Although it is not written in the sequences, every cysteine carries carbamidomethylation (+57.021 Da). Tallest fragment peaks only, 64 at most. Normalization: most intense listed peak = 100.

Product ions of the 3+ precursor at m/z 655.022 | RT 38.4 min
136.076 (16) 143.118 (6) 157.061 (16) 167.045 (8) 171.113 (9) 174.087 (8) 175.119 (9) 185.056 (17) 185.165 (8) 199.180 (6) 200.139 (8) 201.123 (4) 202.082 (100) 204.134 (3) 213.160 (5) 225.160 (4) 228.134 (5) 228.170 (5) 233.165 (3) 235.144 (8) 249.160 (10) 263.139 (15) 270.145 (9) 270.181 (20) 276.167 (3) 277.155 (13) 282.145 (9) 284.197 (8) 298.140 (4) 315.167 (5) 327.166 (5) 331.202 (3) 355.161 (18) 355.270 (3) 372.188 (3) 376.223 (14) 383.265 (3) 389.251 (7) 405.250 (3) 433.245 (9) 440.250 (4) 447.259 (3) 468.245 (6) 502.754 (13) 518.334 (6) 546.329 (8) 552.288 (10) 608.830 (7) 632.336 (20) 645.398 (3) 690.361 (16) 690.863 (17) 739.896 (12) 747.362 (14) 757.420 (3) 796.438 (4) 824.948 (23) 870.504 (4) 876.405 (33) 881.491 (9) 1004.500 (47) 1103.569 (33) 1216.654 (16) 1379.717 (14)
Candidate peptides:
#1 SNIGLVYLVKEDNELTR, almost certain
Matched intensity: 85%
Backbone bonds with an ion: 14 of 16
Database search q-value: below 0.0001
From protein: Na(+)-translocating NADH-quinone reductase subunit C (nqrC, B6EIC5)
Location: 118-134
Neutral mass: 1962.044 Da
Order taken from the database: S1-N2, N13-E14
Explained peaks:
175.119,y1
276.167,y2
389.251,y3
632.336,y5
747.362,y6
876.405,y7
1004.500,y8
502.754,y8++
1103.569,y9
552.288,y9++
1216.654,y10
608.830,y10++
1379.717,y11
690.361,y11++
739.896,y12++
796.438,y13++
824.948,y14++
881.491,y15++
202.082,b2
315.167,b3
372.188,b4
185.056,b2-NH3
298.140,b3-NH3
355.161,b4-NH3
468.245,b5-NH3
174.087,a2
143.118,int(IG-CO)
171.113,int(IG)
185.165,int(LV-CO)
200.139,int(NI-CO)
213.160,int(LV)
228.134,int(NI)
228.170,int(VK)
235.144,int(VY-CO)
249.160,int(YL-CO)
263.139,int(VY)
270.181,int(GLV)
277.155,int(YL)
284.197,int(IGL)
376.223,int(LVY)
383.265,int(IGLV)
433.245,int(GLVY)
136.076,imm(Y)
690.863,y11++ isotope

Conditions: Organism of origin: Aliivibrio salmonicida LFI1238. Sample conditions: strain: LFI1238; medium: minimal medium with 1% beta-chitin as sole carbon source; time: mid-exponential phase. For digestion, trypsin was used. Instrument and fragmentation method: Q Exactive, HCD.